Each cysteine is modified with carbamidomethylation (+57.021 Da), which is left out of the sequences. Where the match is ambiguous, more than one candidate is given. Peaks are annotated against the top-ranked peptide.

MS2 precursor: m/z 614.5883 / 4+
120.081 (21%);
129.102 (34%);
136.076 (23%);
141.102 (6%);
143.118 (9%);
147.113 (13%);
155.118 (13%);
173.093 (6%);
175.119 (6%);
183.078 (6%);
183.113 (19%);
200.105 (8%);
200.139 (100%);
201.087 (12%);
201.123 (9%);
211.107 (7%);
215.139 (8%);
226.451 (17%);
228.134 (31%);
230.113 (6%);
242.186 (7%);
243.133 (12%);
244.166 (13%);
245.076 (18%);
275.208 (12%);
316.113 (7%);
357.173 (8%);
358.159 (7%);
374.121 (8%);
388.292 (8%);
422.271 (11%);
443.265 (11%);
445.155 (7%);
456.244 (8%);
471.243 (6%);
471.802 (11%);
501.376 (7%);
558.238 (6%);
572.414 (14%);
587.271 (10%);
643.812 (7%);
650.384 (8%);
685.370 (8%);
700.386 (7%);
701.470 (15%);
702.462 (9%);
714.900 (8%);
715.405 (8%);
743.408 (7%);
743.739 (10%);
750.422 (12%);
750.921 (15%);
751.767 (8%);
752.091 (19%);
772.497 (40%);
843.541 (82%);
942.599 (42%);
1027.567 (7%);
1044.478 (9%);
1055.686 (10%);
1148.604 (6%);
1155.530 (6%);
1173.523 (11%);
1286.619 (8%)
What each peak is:
mz,ion
129.102,y1-H2O
147.113,y1
173.093,internal AE-CO
183.078,internal AE-H2O
200.139,a2
201.087,internal AE
211.107,b2-NH3
215.139,internal LE-CO
228.134,b2
230.113,internal TQ
242.186,internal LK
243.133,internal LE
245.076,internal ED
275.208,y2
316.113,internal AED
357.173,b3
358.159,internal DEL
374.121,internal EDE
388.292,y3
422.271,y8²⁺
445.155,internal AEDE
471.802,y9²⁺
501.376,y4
572.414,y5
650.384,y12²⁺
700.386,y19³⁺
714.900,y13²⁺
715.405,y13²⁺ isotope
743.408,y20³⁺
743.739,y20³⁺ isotope
750.422,y14²⁺
750.921,y14²⁺ isotope
772.497,y7
843.541,y8
942.599,y9
1055.686,y10
Assignment: NLETQKEIAEDELVAAEALLKK, confident, 99%
Mods: none
Theoretical neutral mass: 2454.3217 Da
Mass error: +1.0 ppm
Explained intensity: 67%
Bond coverage: 14 of 21
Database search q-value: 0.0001
Source protein: Laminin subunit alpha-2 (LAMA2, P24043)
Protein positions: 1732-1753
Protein's organism: Homo sapiens
Observed mass: 2454.324 Da

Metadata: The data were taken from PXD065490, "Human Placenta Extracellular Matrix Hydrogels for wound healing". organism=Homo sapiens. Digest: trypsin. What were the spectra measured on? Orbitrap Exploris 480.